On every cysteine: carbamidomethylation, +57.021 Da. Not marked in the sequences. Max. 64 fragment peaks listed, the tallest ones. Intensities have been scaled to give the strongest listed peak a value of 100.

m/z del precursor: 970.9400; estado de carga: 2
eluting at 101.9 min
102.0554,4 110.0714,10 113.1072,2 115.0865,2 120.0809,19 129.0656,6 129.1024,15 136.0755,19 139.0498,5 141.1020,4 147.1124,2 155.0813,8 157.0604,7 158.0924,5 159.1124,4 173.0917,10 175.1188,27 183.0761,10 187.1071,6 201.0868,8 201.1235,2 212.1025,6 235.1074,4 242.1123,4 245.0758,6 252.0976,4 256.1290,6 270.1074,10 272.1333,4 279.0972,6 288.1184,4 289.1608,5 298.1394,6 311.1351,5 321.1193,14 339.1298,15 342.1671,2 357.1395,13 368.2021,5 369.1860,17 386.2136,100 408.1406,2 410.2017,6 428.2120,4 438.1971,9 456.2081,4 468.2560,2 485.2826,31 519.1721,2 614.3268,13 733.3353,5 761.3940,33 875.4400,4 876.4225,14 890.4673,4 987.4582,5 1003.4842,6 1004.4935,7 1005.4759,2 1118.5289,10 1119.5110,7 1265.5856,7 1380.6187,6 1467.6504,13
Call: EASSVSDFNQN(deam)FEVPNR
Assignment confidence: medium
Alternative assignments: EASSVSDFNQ(deam)NFEVPNR [very low]; EASSVSDFN(deam)QNFEVPNR [very low]
Protein: Myeloid cell nuclear differentiation antigen (MNDA, P41218) | Position in protein: 282-298 | Species: Homo sapiens | Measured neutral mass: 1939.865 Da
Peak identities, assuming the first: a1 = 102.0554, imm F = 120.0809, y1-17 = 158.0924, int(SV-28) = 159.1124, a2 = 173.0917, y1 = 175.1188, b2-18 = 183.0761, int(SV) = 187.1071, b2 = 201.0868, int(PN) = 212.1025, b3-18 = 270.1074, y2-17 = 272.1333, b3 = 288.1184, y2 = 289.1608, b4-18 = 357.1395, y3-18 = 368.2021, y3-17 = 369.1860, y3 = 386.2136, b5-18 = 456.2081, y4-17 = 468.2560, y4 = 485.2826, y5 = 614.3268, y6 = 761.3940, y7 = 876.4225, y8-17 = 987.4582, y9 = 1118.5289, y10 = 1265.5856, y11 = 1380.6187, y12 = 1467.6504

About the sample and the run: The biological source of the sample is Homo sapiens. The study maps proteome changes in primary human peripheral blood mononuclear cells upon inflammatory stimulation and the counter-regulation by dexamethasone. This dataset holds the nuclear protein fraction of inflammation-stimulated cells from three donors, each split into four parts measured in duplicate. Conditions of this sample: material: peripheral blood mononuclear cells; treatment: inflammatory stimulation; extract: nuclear proteins; method: Q Exactive LC-MS/MS. The proteins had been digested by trypsin. Peptides were fragmented with HCD.